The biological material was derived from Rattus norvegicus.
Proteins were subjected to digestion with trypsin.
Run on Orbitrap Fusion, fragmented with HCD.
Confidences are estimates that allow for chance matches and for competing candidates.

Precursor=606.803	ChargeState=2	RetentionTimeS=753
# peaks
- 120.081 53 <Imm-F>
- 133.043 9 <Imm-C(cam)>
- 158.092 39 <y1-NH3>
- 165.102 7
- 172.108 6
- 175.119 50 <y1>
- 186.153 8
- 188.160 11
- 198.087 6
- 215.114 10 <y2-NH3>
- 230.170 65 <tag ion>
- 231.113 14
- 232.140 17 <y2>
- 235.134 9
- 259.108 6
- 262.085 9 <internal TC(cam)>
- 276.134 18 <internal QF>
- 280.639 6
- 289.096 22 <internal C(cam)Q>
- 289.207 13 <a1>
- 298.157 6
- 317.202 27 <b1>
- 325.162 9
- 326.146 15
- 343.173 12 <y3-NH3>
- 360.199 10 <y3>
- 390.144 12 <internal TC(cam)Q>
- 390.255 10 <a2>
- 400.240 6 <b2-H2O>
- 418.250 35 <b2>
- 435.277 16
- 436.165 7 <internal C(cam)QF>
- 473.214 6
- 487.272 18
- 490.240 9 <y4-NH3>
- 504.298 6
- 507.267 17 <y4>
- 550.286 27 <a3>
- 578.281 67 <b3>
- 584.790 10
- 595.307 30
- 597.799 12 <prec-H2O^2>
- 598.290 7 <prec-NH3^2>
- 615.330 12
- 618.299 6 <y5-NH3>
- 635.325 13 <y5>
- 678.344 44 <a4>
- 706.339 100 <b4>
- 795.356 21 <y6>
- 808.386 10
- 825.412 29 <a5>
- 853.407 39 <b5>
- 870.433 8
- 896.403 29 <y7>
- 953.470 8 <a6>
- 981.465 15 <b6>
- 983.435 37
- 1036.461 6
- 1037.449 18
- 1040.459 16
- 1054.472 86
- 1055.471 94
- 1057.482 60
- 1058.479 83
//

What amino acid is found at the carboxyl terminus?
R (arginine).

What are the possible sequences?
(tmt)-STC(cam)QFQGR
Chance of being right: 99%

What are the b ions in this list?
b1, b2, b3, b4, b5 and b6.

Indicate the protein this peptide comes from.
Protein kinase C-binding protein NELL2 (Nell2, Q62918), residues 335 to 342 (shared; other genes: 1).